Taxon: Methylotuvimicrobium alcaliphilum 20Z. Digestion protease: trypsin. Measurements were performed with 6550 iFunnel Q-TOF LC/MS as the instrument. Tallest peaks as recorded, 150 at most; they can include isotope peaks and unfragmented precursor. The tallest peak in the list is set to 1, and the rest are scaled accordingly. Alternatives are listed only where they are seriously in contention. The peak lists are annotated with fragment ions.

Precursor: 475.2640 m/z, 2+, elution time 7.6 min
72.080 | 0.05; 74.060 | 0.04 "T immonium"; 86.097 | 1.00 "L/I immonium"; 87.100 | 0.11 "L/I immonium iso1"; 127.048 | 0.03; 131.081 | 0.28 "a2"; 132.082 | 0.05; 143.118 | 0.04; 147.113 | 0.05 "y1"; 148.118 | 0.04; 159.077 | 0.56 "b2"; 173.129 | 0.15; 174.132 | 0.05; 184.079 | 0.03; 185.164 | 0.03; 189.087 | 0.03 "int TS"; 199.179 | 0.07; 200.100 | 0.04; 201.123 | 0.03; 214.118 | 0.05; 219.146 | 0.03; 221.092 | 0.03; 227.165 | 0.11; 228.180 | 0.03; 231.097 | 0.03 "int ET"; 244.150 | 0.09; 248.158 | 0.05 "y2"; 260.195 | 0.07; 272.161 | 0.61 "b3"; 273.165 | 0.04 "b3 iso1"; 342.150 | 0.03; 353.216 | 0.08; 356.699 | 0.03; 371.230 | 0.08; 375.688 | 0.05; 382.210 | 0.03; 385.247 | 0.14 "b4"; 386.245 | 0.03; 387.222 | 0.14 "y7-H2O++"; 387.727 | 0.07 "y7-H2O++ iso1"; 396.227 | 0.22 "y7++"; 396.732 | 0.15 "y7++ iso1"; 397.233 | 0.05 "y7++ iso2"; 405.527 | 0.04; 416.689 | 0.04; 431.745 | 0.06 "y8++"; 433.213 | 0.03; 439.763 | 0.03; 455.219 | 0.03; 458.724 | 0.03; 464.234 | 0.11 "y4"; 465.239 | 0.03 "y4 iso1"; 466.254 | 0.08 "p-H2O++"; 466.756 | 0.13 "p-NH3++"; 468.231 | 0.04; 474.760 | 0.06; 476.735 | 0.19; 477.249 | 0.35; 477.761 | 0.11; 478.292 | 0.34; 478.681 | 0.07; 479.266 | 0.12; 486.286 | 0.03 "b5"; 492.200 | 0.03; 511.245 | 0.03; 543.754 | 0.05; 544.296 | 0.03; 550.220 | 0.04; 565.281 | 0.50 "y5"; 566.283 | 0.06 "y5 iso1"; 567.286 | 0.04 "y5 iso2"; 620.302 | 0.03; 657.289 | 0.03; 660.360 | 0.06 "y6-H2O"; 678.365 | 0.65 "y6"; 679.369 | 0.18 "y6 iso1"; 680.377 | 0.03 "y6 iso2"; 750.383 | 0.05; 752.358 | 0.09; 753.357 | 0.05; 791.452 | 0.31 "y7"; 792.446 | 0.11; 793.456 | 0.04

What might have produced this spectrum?
SAILTSETK, confident

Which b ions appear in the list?
b2, b3, b4 and b5.